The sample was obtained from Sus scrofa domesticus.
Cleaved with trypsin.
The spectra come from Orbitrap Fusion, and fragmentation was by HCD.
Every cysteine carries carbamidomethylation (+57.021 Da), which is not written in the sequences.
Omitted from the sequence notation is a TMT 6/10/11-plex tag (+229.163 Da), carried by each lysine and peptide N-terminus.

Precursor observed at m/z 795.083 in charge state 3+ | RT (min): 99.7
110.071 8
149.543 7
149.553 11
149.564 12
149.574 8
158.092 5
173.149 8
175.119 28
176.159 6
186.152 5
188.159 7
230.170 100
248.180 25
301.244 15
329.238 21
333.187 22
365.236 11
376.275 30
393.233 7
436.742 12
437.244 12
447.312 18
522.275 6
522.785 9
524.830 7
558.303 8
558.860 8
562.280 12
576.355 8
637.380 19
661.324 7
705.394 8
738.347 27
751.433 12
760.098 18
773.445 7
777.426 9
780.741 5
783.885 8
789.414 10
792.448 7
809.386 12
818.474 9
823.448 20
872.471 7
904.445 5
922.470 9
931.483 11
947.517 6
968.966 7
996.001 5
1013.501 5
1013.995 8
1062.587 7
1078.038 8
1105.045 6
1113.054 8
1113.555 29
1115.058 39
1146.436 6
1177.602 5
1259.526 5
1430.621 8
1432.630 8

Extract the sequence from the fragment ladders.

Precursor at m/z 795.083 and 3+, hence neutral mass 2382.227 Da.

y series, C-terminal residue first, counted from water plus a proton (19.018):
y1 376.275: +357.257 = K(+229.16)
y2 447.312: +71.037 = A
y3 576.355: +129.043 = E
y4 705.394: +129.039 = E
y5 818.474: +113.080 = L/I
y6 947.517: +129.043 = E
y8 1177.602: +230.085 = perhaps E + T (order unknown)
From the final y ion to the full peptide (MH+): 1205.63 = a gap, left open

Reading the b ions from the N-terminus, with a proton (1.007) as the start:
b1 393.233: +392.226 = Y with the terminal +229.16
b2 522.275: +129.042 = E
b4 738.347: +216.072 = perhaps D + T, or E + S (order unknown)
b5 809.386: +71.039 = A
b6 922.470: +113.084 = L/I

The complement of y 1177.602 lies 284.17 from b 922.470: perhaps Q + R (order unknown)

These steps get as far as YE[gap 216.072]AL[gap 284.17][gap 230.085]ELEEAK, leaving the gaps open. L = Leu or Ile.

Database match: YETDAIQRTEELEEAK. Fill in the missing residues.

TD accounts for the 216.072 gap (calc. 216.075).
QR accounts for the 284.17 gap (calc. 284.160).
TE accounts for the 230.085 gap (calc. 230.090).
Whole peptide: calculated 2382.232 Da, measured 2382.227.

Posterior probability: 99%
Peak identities: whole tag at 230.170 | a1 at 365.236 | y1 at 376.275 | b1 at 393.233 | y2 at 447.312 | b2 at 522.275 | y3 at 576.355 | y4 at 705.394 | b4 at 738.347 | prec-NH3(3+) at 789.414 | b5 at 809.386 | y5 at 818.474 | y12(2+) at 823.448 | b13(2+) at 904.445 | b6 at 922.470 | y14(2+) at 931.483 | y6 at 947.517 | b14(2+) at 968.966 | y15(2+) at 996.001 | y8 at 1177.602